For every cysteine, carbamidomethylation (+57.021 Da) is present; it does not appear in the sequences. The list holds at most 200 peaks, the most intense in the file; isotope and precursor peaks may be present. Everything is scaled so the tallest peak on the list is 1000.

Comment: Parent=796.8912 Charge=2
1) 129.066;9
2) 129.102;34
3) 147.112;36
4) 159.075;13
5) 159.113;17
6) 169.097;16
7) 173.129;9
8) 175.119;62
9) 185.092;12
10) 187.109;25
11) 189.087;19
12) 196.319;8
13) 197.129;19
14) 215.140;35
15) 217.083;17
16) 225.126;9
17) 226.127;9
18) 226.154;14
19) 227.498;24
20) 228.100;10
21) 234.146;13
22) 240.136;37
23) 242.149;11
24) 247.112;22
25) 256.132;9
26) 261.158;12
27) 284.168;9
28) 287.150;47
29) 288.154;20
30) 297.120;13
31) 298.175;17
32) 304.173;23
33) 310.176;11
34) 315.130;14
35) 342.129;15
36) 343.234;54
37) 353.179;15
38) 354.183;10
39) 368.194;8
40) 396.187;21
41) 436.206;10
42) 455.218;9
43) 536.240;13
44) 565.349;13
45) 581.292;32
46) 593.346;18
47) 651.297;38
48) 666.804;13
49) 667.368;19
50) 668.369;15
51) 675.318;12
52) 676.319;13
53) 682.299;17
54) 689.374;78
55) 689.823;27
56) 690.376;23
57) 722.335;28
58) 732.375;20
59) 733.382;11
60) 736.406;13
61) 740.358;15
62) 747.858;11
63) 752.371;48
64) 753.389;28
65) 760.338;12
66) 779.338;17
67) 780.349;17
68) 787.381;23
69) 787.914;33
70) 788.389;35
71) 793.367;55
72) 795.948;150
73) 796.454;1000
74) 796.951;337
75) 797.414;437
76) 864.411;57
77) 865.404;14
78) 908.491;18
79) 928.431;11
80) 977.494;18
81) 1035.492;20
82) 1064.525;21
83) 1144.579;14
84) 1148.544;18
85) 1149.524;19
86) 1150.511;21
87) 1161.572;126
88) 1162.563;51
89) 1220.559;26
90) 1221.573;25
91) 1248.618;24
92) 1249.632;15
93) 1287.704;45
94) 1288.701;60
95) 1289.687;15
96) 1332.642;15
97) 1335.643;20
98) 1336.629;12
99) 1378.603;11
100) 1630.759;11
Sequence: VSASSPSLAAASQSDSK (high)
Matched intensity: 16%
Bond coverage: 13 of 16
Observed mass: 1591.768 Da
Fragment ions:
  147.112 y1
  234.146 y2
  436.206 y4
  651.297 y6
  722.335 y7
  793.367 y8
  864.411 y9
  977.494 y10
  1064.525 y11
  1161.572 y12
  581.292 y12++
  1248.618 y13
  1335.643 y14
  187.109 b2
  129.102 y1-H2O
  169.097 b2-H2O
  240.136 b3-H2O
  159.113 a2
  788.389 precursor-NH3++
  298.175 PSL internal
  1249.632 y13 13C

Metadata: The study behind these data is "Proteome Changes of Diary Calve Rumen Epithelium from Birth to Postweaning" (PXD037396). The biological source of the sample is Bos taurus. Experimental condition: strain: Holstein; material: rumen epithelium. The peptides come from proteins digested with trypsin. Instrument used: Q Exactive HF. Fragmentation used: HCD.